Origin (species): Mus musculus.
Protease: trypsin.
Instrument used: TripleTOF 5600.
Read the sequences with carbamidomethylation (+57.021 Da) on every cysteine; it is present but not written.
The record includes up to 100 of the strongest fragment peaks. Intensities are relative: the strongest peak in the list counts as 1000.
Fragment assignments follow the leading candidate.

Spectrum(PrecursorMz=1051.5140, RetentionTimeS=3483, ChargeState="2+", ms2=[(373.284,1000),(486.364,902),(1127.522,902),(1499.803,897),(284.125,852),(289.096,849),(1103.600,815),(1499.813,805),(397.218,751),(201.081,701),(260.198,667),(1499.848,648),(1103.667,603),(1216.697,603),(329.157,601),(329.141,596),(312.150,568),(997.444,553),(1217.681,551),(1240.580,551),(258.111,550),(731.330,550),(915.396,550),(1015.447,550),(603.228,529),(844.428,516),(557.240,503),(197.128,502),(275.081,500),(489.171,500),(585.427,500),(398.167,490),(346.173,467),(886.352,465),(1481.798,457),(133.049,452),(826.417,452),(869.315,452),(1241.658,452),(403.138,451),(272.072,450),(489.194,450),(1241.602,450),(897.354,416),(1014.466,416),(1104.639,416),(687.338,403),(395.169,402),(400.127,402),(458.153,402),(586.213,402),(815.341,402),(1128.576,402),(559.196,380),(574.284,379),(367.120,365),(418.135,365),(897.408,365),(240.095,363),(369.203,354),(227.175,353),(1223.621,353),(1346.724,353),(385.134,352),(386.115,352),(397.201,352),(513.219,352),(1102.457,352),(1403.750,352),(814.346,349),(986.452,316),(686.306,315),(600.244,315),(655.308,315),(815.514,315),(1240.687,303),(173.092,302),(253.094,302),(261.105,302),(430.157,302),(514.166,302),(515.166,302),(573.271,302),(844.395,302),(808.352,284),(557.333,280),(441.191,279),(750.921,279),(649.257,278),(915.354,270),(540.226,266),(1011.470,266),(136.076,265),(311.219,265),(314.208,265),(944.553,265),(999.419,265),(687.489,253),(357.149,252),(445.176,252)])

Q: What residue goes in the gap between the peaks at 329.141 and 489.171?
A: Gap 160.030: cysteine (C) with carbamidomethylation, residue mass 160.031.

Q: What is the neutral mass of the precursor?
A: 2101.013 Da, calculated as (m/z − 1.00728) × 2.

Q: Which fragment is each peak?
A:
173.092  a2+
260.198  y2+
284.125  PGE internal
314.208  TVL internal
329.141  b3+
373.284  y3+
398.167  NPGE internal
400.127  EQC-H2O internal
403.138  QCN internal
418.135  EQC internal
486.364  y4+
489.171  b4+
557.240  PGELC internal
585.427  y5+
603.228  b5+
815.514  y7+
869.315  b8-NH3+
886.352  b8+
999.419  b9+
1103.600  y9+
1216.697  y10+
1481.798  y13-H2O+
1499.813  y13+

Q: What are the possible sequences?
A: AEQCNPGELCQETVLLIK [99%]

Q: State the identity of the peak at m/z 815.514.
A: m/z 815.514 is assigned as y7+, that is, the last 7 residues (ETVLLIK), charge 1+.

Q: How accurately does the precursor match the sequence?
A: The error is -2.3 ppm, given a calculated m/z of 1051.5165.

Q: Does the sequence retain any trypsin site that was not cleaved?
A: No site was missed.

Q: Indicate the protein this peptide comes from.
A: Testis-expressed protein 101 (Tex101, Q9JMI7), residues 50 to 67.